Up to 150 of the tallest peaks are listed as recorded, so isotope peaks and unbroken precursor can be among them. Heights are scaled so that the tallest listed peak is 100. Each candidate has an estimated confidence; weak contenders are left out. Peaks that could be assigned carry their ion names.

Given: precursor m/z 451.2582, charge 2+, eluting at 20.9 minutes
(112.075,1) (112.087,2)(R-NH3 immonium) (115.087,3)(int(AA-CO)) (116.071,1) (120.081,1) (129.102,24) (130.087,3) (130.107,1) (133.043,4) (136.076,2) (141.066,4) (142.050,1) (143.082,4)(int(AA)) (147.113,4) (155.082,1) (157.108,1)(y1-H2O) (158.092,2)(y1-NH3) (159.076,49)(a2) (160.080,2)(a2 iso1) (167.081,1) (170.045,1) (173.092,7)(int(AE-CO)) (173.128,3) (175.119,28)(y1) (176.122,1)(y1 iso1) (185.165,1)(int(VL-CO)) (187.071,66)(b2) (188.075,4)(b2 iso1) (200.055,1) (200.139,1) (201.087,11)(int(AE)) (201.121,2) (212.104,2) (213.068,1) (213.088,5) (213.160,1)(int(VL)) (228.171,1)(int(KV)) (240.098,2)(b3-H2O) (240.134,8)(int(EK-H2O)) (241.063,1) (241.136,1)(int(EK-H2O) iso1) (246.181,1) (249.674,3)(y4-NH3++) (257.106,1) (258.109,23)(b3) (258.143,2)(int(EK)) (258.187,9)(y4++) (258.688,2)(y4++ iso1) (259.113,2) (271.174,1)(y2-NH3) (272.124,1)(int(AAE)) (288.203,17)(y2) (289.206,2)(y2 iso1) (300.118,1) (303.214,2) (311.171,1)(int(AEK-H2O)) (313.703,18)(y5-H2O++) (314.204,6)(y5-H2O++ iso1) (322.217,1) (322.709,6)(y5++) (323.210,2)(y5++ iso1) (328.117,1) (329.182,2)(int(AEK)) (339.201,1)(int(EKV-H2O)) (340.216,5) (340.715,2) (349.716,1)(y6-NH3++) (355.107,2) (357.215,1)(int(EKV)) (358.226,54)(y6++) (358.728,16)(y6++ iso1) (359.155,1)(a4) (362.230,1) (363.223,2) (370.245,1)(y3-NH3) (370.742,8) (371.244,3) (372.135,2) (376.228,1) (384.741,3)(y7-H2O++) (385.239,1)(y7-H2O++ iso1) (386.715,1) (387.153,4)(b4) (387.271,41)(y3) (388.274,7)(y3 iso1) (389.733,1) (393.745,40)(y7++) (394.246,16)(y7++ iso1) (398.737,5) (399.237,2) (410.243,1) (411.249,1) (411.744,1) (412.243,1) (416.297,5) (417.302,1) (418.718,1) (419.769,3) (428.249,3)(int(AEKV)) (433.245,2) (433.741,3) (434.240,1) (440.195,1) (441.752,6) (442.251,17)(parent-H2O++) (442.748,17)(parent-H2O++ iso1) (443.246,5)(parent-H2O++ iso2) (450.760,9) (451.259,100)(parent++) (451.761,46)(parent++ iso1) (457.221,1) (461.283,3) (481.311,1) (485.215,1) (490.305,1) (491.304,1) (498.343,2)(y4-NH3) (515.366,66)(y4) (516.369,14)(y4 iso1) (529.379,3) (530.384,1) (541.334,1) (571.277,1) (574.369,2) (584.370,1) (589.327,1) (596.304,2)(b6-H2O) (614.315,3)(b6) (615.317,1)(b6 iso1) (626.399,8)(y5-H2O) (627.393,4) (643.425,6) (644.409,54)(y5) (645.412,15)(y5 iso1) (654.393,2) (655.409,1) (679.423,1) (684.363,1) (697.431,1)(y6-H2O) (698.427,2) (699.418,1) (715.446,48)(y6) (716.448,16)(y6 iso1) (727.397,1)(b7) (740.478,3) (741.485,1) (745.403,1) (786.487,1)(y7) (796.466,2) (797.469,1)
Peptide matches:
1. DAAEKVLR (99%)
Calculated mass: 900.5029 Da | Mass error: -1.1 ppm | Precursor neutral mass: 900.502 Da

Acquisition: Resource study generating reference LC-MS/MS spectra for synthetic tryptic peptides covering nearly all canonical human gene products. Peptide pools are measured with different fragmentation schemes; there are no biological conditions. Conditions of this sample: run type: standard. Ions fragmented via HCD. Source: synthetic peptides.